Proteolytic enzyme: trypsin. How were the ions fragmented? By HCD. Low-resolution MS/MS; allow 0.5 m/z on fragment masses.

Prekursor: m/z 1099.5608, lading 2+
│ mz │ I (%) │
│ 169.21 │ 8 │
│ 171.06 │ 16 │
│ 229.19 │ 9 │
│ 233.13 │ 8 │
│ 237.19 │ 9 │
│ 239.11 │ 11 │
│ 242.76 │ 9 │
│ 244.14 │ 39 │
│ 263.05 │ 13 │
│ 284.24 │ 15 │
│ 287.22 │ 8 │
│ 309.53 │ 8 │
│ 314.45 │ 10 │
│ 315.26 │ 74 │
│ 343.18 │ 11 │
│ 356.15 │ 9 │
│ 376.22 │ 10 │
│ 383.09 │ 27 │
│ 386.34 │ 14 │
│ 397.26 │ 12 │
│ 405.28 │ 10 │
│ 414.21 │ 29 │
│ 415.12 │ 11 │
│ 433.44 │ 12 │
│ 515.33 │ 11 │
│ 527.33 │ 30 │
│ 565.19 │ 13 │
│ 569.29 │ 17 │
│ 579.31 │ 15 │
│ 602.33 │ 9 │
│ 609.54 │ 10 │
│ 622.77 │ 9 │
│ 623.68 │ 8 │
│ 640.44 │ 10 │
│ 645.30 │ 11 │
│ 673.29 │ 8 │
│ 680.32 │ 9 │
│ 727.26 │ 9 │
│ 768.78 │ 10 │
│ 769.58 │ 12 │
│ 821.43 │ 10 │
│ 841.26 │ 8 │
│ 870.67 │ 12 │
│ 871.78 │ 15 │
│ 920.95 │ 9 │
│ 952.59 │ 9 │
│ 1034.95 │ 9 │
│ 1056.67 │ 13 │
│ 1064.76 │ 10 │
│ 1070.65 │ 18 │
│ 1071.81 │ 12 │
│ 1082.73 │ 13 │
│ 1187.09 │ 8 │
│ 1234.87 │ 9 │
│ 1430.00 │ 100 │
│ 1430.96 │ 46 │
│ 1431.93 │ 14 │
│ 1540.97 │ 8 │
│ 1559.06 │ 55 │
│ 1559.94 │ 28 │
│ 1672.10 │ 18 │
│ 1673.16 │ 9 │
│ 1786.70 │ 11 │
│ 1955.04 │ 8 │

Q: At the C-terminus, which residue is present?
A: Arginine, R.

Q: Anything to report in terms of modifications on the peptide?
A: Nope.

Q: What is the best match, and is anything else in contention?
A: DQAVLIEPFDTVTVQGFYR
Match confidence: 99%

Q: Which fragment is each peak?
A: 244.14 (b2) | 287.22 (a3) | 315.26 (b3) | 386.34 (a4) | 397.26 (b4-NH3) | 414.21 (b4) | 415.12 (b4 M+1) | 527.33 (b5) | 640.44 (b6) | 769.58 (y6 or b7) | 870.67 (y7) | 952.59 (y8-NH3) | 1070.65 (y9) | 1071.81 (y9 M+1) | 1430.00 (y12) | 1430.96 (y12 M+1) | 1540.97 (y13-H2O) | 1559.06 (y13) | 1559.94 (y13 M+1) | 1672.10 (y14) | 1673.16 (y14 M+1) | 1955.04 (y17)